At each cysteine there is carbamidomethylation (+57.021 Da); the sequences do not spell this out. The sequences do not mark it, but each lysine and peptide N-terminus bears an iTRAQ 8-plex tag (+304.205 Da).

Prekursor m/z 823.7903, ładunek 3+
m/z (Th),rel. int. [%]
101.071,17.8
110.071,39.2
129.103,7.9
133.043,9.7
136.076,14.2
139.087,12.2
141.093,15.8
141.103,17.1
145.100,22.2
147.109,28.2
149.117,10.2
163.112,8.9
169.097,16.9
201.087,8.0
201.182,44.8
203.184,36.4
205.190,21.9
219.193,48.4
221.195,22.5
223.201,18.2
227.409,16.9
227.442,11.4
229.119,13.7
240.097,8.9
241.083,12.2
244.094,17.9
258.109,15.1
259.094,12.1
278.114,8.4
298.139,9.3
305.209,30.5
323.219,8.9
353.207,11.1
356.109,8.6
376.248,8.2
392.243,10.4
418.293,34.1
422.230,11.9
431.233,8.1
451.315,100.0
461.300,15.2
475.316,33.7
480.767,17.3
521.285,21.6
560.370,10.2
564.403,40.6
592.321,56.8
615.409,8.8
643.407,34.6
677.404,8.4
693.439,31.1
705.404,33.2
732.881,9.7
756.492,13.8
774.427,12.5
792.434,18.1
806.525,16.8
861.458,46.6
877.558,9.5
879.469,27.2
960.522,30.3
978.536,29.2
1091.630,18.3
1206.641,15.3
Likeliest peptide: SEALSSVLDQEEAIEIK - 0.99
PTMs: only the fixed ones | Chemical formula: C93[13C]14H181N25[15N]2O38 | Calculated monoisotopic mass: 2468.3471 Da | Precursor mass error: +0.8 ppm | Bonds covered: 14 of 16 | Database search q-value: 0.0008 | Source protein: TP53-binding protein 1 (TP53BP1, A0A452E2Y2) | Protein positions: 629-645 | Organism: Capra hircus | Measured neutral mass: 2468.349 Da
Peak annotations: [(451.315, "y1"), (564.403, "y2"), (693.439, "y3"), (806.525, "y4"), (877.558, "y5"), (392.243, "b1"), (521.285, "b2"), (592.321, "b3"), (705.404, "b4"), (792.434, "b5"), (879.469, "b6"), (978.536, "b7"), (1091.630, "b8"), (1206.641, "b9"), (774.427, "b5-H2O"), (861.458, "b6-H2O"), (960.522, "b7-H2O"), (101.071, "imm. Q"), (305.209, "cleaved tag")]

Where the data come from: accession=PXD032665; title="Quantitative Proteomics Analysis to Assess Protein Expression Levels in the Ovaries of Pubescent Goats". Sample species: Capra hircus. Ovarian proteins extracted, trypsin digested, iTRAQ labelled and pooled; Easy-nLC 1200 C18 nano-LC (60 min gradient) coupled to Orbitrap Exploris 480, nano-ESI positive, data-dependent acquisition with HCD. Recorded for this sample: strain: Anhui white goat; material: ovary; itraq mix: prepubertal and pubertal ovaries. Proteins were digested with trypsin.